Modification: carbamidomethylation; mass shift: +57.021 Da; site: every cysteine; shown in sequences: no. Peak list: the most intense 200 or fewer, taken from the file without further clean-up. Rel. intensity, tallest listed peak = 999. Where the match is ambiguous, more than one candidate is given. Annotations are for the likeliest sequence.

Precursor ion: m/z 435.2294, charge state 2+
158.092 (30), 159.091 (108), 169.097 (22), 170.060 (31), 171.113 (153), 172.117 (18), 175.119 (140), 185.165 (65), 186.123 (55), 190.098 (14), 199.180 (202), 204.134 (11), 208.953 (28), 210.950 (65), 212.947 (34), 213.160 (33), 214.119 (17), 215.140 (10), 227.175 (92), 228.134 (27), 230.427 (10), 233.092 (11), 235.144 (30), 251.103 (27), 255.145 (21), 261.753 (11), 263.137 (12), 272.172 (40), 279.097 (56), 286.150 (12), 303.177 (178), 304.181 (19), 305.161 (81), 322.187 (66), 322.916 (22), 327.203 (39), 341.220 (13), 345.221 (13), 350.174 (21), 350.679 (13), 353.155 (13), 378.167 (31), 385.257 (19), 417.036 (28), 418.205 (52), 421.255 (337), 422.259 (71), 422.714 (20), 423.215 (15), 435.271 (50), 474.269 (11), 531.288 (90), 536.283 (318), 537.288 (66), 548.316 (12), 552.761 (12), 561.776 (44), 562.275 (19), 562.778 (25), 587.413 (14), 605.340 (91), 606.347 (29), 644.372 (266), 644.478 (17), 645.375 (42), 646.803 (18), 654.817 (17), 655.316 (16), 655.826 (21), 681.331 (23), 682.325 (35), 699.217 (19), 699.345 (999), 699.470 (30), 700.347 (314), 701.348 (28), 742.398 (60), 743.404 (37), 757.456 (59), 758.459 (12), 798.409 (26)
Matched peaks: 158.092 = y1-NH3+, 171.113 = b2+, 172.117 = b2+ isotope, 175.119 = y1+, 235.144 = internal VY-CO, 251.103 = internal YD-CO, 263.137 = internal VY, 279.097 = internal YD, 305.161 = y2-NH3+, 322.187 = y2+, 350.174 = y5++, 350.679 = y5++ isotope, 378.167 = internal VYD, 421.255 = y3+, 422.259 = y3+ isotope, 536.283 = y4+, 537.288 = y4+ isotope, 681.331 = y5-H2O+, 682.325 = y5-NH3+, 699.345 = y5+, 700.347 = y5+ isotope, 701.348 = y5+ 2nd isotope, 798.409 = y6+
Proposed sequence: AVYDVFR
Confidence in the match: 99%
Modified residues: none; Calculated mass: 868.4443 Da; Precursor mass error: -0.1 ppm; Bond coverage: 6 of 6; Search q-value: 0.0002; Observed mass: 868.444 Da; Residues whose order the peaks leave open: none
Further peaks fit a co-eluting peptide: VINVWGADHHGYIPR/4 at m/z 434.23, with 213.160 = b2+, 272.172 = y2+, 327.203 = b3+, 385.257 = y3+, 548.316 = y4+, 605.340 = y5+, 742.398 = y6+

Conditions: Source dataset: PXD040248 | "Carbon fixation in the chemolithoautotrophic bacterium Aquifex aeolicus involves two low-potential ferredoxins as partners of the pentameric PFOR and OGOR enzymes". The analysed material came from Aquifex aeolicus. The sample: strain: VF5; material: cells; medium: SME mineral medium with H2/CO2 and thiosulfate; time: late exponential phase; extract: soluble fraction. The enzyme used for digestion was trypsin. MS/MS on Q Exactive, fragmentation by HCD.